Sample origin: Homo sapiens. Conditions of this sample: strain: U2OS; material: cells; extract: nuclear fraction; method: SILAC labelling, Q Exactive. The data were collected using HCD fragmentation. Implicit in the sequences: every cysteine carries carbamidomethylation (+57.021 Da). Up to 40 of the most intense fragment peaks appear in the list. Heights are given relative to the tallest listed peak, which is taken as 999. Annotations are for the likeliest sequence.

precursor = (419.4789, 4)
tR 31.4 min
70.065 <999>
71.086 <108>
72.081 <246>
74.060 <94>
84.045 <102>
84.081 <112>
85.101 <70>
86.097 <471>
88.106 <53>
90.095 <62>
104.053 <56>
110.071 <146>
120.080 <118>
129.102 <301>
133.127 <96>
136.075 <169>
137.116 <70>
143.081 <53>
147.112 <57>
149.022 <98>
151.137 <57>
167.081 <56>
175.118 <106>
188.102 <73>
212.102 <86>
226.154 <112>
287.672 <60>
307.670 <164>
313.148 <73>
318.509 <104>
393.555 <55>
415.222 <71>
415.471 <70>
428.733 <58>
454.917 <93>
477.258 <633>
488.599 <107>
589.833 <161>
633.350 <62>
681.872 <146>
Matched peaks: 70.065 (imm(P)), 477.258 (y8++), 86.097 (imm(L/I)), 307.670 (y5++), 589.833 (y10++), 681.872 (y12++), 84.081 (imm(K-NH3)), 226.154 (internal PK), 488.599 (y13+++), 175.118 (y1), 318.509 (y8+++), 84.045 (imm(E-H2O)), 74.060 (imm(T)), 454.917 (y12+++), 212.102 (b2), 313.148 (b3), 415.222 (p-NH3++++), 415.471 (p-NH3++++ isotope), 633.350 (y11++), 428.733 (y7++), 393.555 (y10+++)
Top candidate: PNTPSPKPLEGRPER
Probability: 99%
Monoisotopic mass: 1673.8849 Da | Cleavages seen: 8 of 14